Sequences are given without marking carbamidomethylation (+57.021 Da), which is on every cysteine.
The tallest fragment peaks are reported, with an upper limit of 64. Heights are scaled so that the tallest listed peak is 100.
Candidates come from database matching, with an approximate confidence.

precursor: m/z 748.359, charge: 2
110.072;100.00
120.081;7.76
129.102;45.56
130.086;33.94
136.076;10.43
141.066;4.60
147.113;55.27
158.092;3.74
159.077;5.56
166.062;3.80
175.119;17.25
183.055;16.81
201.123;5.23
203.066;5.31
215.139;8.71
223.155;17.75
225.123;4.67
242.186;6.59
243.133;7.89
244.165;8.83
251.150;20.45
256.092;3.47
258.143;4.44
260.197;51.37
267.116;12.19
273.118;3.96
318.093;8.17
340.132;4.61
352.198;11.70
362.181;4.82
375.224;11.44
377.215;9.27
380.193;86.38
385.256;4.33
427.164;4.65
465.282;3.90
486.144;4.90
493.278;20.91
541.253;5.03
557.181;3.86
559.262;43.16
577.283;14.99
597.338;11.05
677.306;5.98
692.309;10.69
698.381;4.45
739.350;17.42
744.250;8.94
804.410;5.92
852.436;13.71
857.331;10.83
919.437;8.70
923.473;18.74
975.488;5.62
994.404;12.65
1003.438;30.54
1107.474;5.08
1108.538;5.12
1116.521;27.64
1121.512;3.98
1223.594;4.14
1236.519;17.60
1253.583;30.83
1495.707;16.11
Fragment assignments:
147.113 y1
375.224 y3
692.309 y6
577.283 b5
804.410 b7
919.437 b8
129.102 y1-H2O
130.086 y1-NH3
258.143 y2-H2O
739.350 prec-H2O(2+)
1495.707 prec
318.093 int(DDS)
120.081 imm. F
Proposed sequence: VFCGLLNDDSVEK
Chance of being right: 90%
Modified residues: only the fixed ones | Share of listed intensity explained: 24% | Measured neutral mass: 1494.703 Da

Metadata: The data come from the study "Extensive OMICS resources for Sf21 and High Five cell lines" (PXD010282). The study covers Spodoptera frugiperda and Trichoplusia ni. The proteins had been digested by trypsin. The peak lists were processed by MaxQuant, which moves fragments of known charge to their 1+ m/z.